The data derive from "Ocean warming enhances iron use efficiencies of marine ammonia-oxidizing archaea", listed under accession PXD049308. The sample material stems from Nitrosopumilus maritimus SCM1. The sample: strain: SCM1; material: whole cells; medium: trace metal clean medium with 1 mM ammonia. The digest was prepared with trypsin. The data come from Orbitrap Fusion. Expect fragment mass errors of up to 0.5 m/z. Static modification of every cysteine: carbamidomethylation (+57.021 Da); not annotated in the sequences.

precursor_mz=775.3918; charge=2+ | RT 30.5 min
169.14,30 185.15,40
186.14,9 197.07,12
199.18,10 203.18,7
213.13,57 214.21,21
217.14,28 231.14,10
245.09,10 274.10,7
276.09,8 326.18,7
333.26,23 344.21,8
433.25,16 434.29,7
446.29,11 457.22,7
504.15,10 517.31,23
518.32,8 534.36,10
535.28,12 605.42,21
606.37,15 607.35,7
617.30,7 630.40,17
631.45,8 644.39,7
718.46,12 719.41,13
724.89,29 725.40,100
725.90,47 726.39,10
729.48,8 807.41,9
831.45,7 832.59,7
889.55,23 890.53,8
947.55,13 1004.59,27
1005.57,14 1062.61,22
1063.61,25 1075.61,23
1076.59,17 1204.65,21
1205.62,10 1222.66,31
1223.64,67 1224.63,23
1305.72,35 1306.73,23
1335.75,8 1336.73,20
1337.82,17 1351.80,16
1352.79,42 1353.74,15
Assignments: 1305.72 [y_12], 217.14 [a_2], 1004.59 [y_9], 1306.73 [y_12 M+1], 889.55 [y_8], 517.31 [y_5], 1075.61 [y_10], 333.26 [y_3], 1204.65 [y_11], 630.40 [y_6], 1076.59 [y_10 M+1], 1005.57 [y_9 M+1], 446.29 [y_4], 245.09 [b_2], 1205.62 [y_11 M+1], 729.48 [y_7], 631.45 [y_6 M+1], 890.53 [y_8 M+1], 276.09 [y_2], 457.22 [b_4-H2O]
Match: IMTEADCVLAIGTR
Estimated probability: 0.99
Modifications: only the fixed ones; Theoretical neutral mass: 1548.7640 Da; Precursor mass error: +3.3 ppm; Intensity explained: 28%; Backbone bonds with an ion: 11 of 13; Source protein: Acetolactate synthase (Nmar_1072, A9A4J0); Protein positions: 269-282; Neutral mass: 1548.769 Da; Stretches of unproven order: I1-M2, T13-R14